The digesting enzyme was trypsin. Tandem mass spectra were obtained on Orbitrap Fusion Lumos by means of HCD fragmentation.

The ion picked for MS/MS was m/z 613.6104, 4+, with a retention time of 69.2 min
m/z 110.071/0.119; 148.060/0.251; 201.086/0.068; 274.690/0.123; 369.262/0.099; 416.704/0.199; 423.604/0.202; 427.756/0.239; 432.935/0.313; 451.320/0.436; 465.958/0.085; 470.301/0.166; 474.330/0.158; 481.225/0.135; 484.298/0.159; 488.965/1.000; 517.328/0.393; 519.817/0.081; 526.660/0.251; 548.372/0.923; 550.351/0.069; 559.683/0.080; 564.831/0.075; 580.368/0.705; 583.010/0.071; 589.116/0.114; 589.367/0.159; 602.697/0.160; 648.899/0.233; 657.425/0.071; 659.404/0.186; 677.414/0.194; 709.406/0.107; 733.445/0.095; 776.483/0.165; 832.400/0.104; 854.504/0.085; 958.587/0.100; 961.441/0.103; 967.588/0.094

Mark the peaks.
451.320 = y1 +K[+304.2071], 548.372 = y2 +P, 274.690 = y2++, 677.414 = y3 +E, 776.483 = y4 +V, 369.262 = b1++ +[+304.2071]-K[+304.2071], 474.330 = b3++ +PL, 580.368 = b5++ +PD, 648.899 = b6++ +H, 432.935 = b6+++, 465.958 = b7+++ +V, 659.404 = y3-H2O, 958.587 = y6-H3PO4, 589.116 = p-H3PO4++++, 110.071 = Imm-H, 589.367 = p-H3PO4++++ M+1

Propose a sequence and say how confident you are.
[+304.2071]-K[+304.2071]PLPDHVS[+79.9663]IVEPK[+304.2071] (high, 99%)